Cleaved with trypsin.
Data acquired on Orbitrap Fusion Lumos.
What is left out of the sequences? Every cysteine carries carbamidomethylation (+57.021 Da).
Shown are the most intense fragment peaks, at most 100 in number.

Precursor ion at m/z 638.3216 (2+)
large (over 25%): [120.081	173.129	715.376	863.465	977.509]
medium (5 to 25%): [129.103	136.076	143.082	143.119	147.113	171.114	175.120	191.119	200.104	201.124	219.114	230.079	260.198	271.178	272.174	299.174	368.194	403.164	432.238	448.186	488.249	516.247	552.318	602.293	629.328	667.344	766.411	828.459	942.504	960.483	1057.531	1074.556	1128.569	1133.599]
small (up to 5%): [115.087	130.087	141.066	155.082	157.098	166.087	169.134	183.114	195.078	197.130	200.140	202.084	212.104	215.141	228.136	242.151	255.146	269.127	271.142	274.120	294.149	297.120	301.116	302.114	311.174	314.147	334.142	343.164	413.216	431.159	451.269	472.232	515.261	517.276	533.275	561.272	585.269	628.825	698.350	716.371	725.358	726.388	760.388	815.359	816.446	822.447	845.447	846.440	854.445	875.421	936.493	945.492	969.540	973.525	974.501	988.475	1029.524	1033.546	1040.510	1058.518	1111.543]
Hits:
1) FADNILNSEPR (prob. 99%)
Precursor mass error: +2.5 ppm
Share of listed intensity explained: 29%
Cleavages seen: 10 of 10
Peak annotations: imm. F (120.081) | y1 (175.120) | a2 (191.119) | b2 (219.114) | y2-NH3 (255.146) | y2 (272.174) | int ADN (301.116) | b3 (334.142) | int DNI (343.164) | b4-NH3 (431.159) | b4 (448.186) | y4 (488.249) | a5 (533.275) | b5 (561.272) | y5-NH3 (585.269) | y5 (602.293) | y6-NH3 (698.350) | y6 (715.376) | y7 (828.459) | b8 (875.421) | y8 (942.504) | y9-NH3 (1040.510) | y9 (1057.531) | y10-NH3 (1111.543) | y10 (1128.569)